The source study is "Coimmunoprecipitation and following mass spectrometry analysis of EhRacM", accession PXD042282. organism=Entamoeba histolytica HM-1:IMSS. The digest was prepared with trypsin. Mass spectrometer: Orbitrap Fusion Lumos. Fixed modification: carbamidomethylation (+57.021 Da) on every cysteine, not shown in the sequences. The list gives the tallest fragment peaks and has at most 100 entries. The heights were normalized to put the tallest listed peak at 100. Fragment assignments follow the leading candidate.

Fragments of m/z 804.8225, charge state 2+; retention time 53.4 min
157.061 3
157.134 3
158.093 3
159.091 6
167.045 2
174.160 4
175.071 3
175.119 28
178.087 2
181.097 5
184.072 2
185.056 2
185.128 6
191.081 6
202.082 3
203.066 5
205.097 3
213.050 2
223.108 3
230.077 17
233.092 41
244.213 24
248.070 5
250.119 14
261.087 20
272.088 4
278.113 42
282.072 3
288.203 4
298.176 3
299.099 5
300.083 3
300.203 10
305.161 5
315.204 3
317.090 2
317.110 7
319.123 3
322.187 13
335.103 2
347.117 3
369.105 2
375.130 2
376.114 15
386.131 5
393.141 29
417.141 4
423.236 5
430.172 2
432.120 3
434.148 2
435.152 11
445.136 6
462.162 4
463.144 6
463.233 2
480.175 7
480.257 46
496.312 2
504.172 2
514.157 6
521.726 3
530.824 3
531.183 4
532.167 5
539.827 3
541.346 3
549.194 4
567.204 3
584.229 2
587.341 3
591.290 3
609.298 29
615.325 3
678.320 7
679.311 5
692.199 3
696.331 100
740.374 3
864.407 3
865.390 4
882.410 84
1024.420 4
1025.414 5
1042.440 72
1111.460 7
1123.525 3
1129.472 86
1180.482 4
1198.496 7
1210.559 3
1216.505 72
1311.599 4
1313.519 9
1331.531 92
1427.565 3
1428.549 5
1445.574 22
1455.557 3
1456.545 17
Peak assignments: 157.061 internal SS-H2O; 158.093 y1-NH3; 159.091 W immonium; 175.071 internal SS; 175.119 y1; 185.056 internal DS-H2O; 202.082 internal ND-CO; 203.066 internal DS; 230.077 internal ND; 248.070 internal SC; 250.119 a2; 261.087 b2-NH3; 278.113 b2; 299.099 internal NDS-H2O; 305.161 y2-NH3; 317.090 internal SSC-H2O; 317.110 internal NDS; 319.123 internal CW-CO; 322.187 y2; 335.103 internal SSC; 347.117 internal CW; 375.130 b3-H2O; 376.114 b3-NH3; 393.141 b3; 423.236 y3; 434.148 internal SCW; 462.162 b4-H2O; 463.144 b4-NH3; 463.233 y4-NH3; 480.175 b4; 480.257 y4; 521.726 y8 2+; 549.194 b5-H2O; 567.204 b5; 591.290 y5-H2O; 609.298 y5; 678.320 y6-H2O; 696.331 y6; 864.407 y7-H2O; 865.390 y7-NH3; 882.410 y7; 1025.414 y8-NH3; 1042.440 y8; 1111.460 y9-H2O; 1129.472 y9; 1198.496 y10-H2O; 1216.505 y10; 1313.519 y11-H2O; 1331.531 y11; 1427.565 y12-H2O; 1428.549 y12-NH3; 1445.574 y12
Likeliest peptide: YNDSSCWSEGTFR [confident]
PTMs: only the fixed ones
Precursor error: -0.4 ppm
Share of listed intensity explained: 79%
Bond coverage: 12 of 12
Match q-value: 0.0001
From protein: Beta'-coat protein (EHI_118050, C4LYY9)
Protein positions: 238-250
Organism: Entamoeba histolytica
Neutral mass: 1607.630 Da